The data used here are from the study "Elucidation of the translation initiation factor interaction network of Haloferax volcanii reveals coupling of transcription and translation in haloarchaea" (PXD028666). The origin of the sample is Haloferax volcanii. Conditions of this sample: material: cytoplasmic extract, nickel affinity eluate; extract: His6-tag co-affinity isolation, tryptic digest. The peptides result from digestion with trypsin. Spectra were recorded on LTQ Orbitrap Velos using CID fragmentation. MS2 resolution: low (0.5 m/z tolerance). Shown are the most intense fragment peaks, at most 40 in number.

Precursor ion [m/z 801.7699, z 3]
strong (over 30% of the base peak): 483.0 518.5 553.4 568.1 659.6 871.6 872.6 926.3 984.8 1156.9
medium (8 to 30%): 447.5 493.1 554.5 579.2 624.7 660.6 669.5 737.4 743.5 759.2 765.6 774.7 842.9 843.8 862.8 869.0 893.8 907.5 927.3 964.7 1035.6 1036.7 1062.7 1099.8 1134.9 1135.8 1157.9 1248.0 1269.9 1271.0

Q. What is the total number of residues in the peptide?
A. The peptide has 24 residues.

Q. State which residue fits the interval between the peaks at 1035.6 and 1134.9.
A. Observed difference: 99.3. Matching residue: valine (V). Residue mass: 99.1.

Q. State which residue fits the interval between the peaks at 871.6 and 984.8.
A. A difference of 113.2 is observed; it matches leucine or isoleucine (L/I), residue mass 113.1.

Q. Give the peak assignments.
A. 871.6 = y8; 553.4 = b5; 483.0 = b10^2; 518.5 = b11^2; 568.1 = b12^2; 872.6 = y8 isotope; 659.6 = y6; 926.3 = y19^2; 1156.9 = y11; 984.8 = y9; 1035.6 = b11; 493.1 = y9^2; 1157.9 = y11 isotope; 447.5 = b9^2; 1134.9 = b12; 1036.7 = b11 isotope; 1269.9 = y12; 624.7 = b13^2; 765.6 = b7; 660.6 = y6 isotope; 1135.8 = b12 isotope; 579.2 = y11^2; 774.7 = y7; 1099.8 = y10; 1271.0 = y12 isotope; 964.7 = b10

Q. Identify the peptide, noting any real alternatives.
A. RAPLDPDGAAAVLGDLPDSVVRAK, firm

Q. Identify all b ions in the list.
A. b5, b7, b9, b10, b11, b12 and b13.